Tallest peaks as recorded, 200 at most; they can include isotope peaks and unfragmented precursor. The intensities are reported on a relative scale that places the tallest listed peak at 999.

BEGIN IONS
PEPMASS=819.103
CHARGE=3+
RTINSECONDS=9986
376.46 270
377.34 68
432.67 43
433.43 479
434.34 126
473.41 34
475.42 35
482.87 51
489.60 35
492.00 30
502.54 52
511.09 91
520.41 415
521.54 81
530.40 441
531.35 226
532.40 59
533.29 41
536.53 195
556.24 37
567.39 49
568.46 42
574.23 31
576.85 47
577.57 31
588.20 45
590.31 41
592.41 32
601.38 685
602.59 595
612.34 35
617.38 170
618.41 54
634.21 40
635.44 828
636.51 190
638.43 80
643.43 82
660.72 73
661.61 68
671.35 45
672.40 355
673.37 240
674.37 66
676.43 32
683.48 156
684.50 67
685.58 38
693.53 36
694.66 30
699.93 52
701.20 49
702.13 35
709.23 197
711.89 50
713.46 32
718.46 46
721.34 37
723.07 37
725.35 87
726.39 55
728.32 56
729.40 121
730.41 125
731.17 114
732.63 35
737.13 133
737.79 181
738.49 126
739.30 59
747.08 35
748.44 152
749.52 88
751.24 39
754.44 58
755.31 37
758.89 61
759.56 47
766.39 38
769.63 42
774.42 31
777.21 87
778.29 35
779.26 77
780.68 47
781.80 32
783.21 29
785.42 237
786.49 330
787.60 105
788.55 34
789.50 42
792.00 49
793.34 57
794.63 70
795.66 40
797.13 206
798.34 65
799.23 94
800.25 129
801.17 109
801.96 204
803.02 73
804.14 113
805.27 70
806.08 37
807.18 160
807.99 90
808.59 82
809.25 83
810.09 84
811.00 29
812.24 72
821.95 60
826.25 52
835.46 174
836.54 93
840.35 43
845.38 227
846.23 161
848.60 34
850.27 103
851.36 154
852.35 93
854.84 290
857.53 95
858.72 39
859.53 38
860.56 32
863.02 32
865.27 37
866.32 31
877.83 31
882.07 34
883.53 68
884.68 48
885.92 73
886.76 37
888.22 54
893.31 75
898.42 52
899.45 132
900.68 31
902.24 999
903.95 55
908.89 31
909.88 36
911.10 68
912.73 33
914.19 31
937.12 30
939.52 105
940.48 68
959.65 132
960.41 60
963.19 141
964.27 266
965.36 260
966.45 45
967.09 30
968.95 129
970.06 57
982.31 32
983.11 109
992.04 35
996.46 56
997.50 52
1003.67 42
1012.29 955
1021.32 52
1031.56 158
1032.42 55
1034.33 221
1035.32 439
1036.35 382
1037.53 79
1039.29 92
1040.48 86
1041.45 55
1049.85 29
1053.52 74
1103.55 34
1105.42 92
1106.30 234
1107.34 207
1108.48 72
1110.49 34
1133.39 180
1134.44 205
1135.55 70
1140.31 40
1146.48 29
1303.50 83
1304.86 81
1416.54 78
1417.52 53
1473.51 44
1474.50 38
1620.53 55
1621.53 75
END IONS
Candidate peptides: {"LTGPAGDLTLNSYLGFSIDSGK[TMT6plex]": "99%"}
PTMs: a TMT 6/10/11-plex tag on K22
Theoretical neutral mass: 2454.2845 Da
Intensity explained: 31%
Backbone bonds with an ion: 11 of 21
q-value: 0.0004
Source protein: Integrin alpha-7 (Itga7, Q61738)
Protein positions: 294-315
Neutral mass: 2454.287 Da
Stretches of unproven order: L1-D7, T9-L10, N11-L14
Ion assignments:
- y1, 376.46
- y1 isotope, 377.34
- y2, 433.43
- y2 isotope, 434.34
- y3, 520.41
- y3 isotope, 521.54
- b7, 612.34
- y4-H2O, 617.38
- y4, 635.44
- y4 isotope, 636.51
- b13-H2O²⁺, 643.43
- b14²⁺, 709.23
- b8, 725.35
- b15²⁺, 737.79
- y5, 748.44
- y5 isotope, 749.52
- b9-H2O, 808.59
- y6, 835.46
- y6 isotope, 836.54
- b17²⁺, 854.84
- b18-H2O²⁺, 902.24
- b10, 939.52
- b10 isotope, 940.48
- b19-H2O²⁺, 959.65
- b19²⁺, 968.95
- b20²⁺, 1012.29
- y18-H2O²⁺, 1035.32

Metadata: In terms of species, the sample is from Mus musculus. Recorded for this sample: strain: C2C12; material: myoblast cells; treatment: APEX-galectin-1 proximity labeling; extract: streptavidin enrichment of biotinylated proteins. Peptides were generated by digestion with trypsin. The peptide ions were fragmented by CID; the mass spectrometer was Orbitrap Fusion. Fragments were measured at unit resolution, so match them within 0.5 m/z.